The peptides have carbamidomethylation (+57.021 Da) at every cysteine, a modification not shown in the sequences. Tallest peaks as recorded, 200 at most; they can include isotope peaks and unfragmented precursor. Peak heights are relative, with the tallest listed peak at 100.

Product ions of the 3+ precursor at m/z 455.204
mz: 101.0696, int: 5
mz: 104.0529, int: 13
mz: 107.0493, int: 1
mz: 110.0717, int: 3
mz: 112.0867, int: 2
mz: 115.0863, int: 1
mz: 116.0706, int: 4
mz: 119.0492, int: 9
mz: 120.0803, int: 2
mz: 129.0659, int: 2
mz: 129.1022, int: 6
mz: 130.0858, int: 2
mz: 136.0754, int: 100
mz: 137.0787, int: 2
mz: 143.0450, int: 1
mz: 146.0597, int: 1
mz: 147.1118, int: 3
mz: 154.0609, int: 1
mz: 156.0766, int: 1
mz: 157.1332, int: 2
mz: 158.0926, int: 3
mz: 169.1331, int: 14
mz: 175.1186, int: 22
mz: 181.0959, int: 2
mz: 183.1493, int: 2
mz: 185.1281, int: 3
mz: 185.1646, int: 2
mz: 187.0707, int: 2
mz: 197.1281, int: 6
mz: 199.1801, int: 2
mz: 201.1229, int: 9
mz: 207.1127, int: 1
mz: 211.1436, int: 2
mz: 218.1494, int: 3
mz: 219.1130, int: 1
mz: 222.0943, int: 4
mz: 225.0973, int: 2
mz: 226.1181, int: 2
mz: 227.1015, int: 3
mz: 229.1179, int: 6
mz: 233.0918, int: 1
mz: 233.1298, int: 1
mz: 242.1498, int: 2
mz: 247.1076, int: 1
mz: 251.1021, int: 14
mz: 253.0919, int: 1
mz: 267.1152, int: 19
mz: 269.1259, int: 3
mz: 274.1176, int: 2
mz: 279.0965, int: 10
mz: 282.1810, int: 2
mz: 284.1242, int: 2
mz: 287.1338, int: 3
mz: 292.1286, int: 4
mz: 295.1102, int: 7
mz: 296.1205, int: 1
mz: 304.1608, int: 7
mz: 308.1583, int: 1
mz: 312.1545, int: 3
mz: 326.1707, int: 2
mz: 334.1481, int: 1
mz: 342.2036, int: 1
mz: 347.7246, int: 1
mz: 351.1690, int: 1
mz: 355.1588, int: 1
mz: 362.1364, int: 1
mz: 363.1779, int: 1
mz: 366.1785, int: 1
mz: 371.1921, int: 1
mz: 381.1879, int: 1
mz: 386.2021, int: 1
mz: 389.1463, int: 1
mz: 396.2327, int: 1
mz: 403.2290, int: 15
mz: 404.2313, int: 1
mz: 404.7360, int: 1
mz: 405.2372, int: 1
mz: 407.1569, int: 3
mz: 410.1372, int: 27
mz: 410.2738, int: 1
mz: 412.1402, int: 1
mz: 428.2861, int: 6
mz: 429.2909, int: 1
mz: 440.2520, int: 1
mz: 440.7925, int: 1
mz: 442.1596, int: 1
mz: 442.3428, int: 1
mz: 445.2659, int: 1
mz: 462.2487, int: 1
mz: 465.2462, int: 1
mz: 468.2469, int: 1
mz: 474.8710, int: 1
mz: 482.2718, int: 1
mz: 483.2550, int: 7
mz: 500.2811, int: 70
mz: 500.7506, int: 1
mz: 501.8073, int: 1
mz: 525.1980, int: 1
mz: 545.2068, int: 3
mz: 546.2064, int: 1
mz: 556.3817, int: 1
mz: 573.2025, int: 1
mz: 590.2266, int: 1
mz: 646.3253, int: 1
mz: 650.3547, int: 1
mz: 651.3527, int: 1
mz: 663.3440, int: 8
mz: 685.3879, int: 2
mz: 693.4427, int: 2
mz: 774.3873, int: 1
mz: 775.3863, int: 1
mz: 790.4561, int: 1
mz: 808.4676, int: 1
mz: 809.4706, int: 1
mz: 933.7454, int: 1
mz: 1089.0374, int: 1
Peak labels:
| m/z | ion |
|---|---|
| 175.12 | y1+ |
| 304.16 | y2+ |
| 403.23 | y3+ |
| 500.28 | y4+ |
| 663.34 | y5+ |
| 295.11 | b2+ |
| 410.14 | b3+ |
| 573.20 | b4+ |
| 158.09 | y1-NH3+ |
| 287.13 | y2-NH3+ |
| 386.20 | y3-NH3+ |
| 482.27 | y4-H2O+ |
| 483.26 | y4-NH3+ |
| 267.12 | a2+ |
| 545.21 | a4+ |
| 169.13 | internal PV-CO |
| 197.13 | internal PV |
| 201.12 | internal VE-CO |
| 229.12 | internal VE |
| 251.10 | internal YD-CO |
| 279.10 | internal YD |
| 292.13 | internal YQ |
| 308.16 | internal PVE-H2O |
| 326.17 | internal PVE |
| 407.16 | internal DYQ |
| 442.16 | internal YDY |
| 101.07 | immonium Q |
| 104.05 | immonium M |
| 112.09 | immonium R-NH3 |
| 136.08 | immonium Y |
| 137.08 | immonium Y isotope |
| 404.23 | y3+ isotope |
| 405.24 | y3+ 2nd isotope |
| 546.21 | a4+ isotope |
Possible peptides:
1) MYDYQYPVER (99%)
Modified residues: none | Formula: C62H86N14O19S | Monoisotopic mass: 1362.5914 Da | Share of listed intensity explained: 76% | Source protein: Cytoplasmic filament protein A (HMPREF9195_01618, A0AA87TEN0) | Protein positions: 511-520 | Residues the ladder does not order: M1-Y2
Probable second peptide in the scan: LAGEPVDILVNHKPIAK, charge 4, m/z 454.27; its peaks: y1+ 147.11, b2+ 185.13, y2+ 218.15, b3+ 242.15, b4+ 371.19, y4+ 428.29, b5+ 468.25, y5+ 556.38, y6+ 693.44

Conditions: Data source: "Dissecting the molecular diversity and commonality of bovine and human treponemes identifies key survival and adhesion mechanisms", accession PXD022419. Sample conditions: material: cell pellet. The digestion used trypsin. Spectra from Q Exactive.